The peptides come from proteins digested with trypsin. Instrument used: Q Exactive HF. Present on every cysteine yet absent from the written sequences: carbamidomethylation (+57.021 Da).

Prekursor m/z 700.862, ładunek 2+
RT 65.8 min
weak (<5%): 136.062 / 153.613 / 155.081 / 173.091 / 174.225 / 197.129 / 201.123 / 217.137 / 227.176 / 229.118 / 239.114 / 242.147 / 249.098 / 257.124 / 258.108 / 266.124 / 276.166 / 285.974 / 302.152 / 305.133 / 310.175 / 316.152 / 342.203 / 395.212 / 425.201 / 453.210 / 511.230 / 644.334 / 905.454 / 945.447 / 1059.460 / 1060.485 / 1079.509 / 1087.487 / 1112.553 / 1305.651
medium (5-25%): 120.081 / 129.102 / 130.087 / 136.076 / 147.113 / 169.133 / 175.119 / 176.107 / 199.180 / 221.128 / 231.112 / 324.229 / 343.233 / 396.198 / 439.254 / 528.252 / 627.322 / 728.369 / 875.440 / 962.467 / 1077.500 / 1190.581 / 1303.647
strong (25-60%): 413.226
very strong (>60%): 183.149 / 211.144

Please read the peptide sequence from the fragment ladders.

The precursor at m/z 700.862 with charge 2+ has a neutral mass of 1399.709 Da.

Starting from water plus a proton (19.018), the y series reads from the C-terminus:
y1 175.119: +156.101 = R
y2 276.166: +101.047 = T
y3 413.226: +137.060 = H
y4 528.252: +115.026 = D
y5 627.322: +99.070 = V
y6 728.369: +101.047 = T
y7 875.440: +147.071 = F
y8 962.467: +87.027 = S
y9 1077.500: +115.033 = D
y10 1190.581: +113.081 = L/I
From the last y ion to the whole peptide (MH+): 210.14 = possibly L/I + P

Stepping through the b ions from the N-terminus, beginning from a proton (1.007):
b2 211.144: +210.137 = possibly L/I + P
b3 324.229: +113.085 = L/I
b4 439.254: +115.025 = D

Partial sequence: {210.137}LDSFTVDHTR. L is written for L/I.

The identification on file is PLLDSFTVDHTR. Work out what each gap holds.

210.137: PL, 210.137 by calculation
Peptide mass: 1399.710 Da (calculated).

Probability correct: 99%
Peaks accounted for: 175.119 = y_1, 276.166 = y_2, 413.226 = y_3, 528.252 = y_4, 627.322 = y_5, 728.369 = y_6, 875.440 = y_7, 962.467 = y_8, 1077.500 = y_9, 1190.581 = y_10, 211.144 = b_2, 324.229 = b_3, 439.254 = b_4, 395.212 = y_3-H2O, 396.198 = y_3-NH3, 511.230 = y_4-NH3, 945.447 = y_8-NH3, 183.149 = a_2, 199.180 = internal LL-CO, 201.123 = internal TV, 227.176 = internal LL, 229.118 = internal LD, 239.114 = internal HT, 316.152 = internal LDS, 342.203 = internal LLD, 453.210 = internal TVDH, 120.081 = immonium F